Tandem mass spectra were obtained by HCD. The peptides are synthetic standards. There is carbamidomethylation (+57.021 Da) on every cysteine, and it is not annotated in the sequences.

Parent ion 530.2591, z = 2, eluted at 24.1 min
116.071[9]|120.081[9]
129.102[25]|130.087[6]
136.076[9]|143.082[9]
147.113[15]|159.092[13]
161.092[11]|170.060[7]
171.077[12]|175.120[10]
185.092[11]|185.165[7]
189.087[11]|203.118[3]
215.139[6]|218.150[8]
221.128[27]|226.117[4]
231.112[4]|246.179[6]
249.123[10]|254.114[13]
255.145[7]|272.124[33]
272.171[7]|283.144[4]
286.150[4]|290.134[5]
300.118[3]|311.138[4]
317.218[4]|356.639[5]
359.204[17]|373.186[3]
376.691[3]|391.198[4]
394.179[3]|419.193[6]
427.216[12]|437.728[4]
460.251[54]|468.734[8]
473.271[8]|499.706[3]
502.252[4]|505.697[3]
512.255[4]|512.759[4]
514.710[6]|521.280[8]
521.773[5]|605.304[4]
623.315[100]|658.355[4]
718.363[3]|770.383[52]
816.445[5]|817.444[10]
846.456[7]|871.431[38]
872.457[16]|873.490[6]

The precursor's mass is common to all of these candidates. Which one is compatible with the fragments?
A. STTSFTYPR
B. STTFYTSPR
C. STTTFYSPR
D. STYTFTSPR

Option B, STTFYTSPR. Count the b and y ions that match: 6 for A, 9 for B, 7 for C and 6 for D.

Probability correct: 0.99
Peak annotations: 120.081: imm. F, 136.076: imm. Y, 161.092: a2, 171.077: b2-H2O, 175.120: y1, 185.092: internal-SP, 189.087: b2, 221.128: internal-TF-CO, 231.112: internal-TF-H2O, 249.123: internal-TF, 255.145: y2-NH3, 272.124: b3-H2O, 272.171: y2, 283.144: internal-FY-CO, 290.134: b3, 311.138: internal-FY, 359.204: y3, 376.691: y6-H2O 2+, 419.193: b4-H2O, 427.216: y7-H2O 2+, 460.251: y4, 605.304: y5-H2O, 623.315: y5, 770.383: y6, 871.431: y7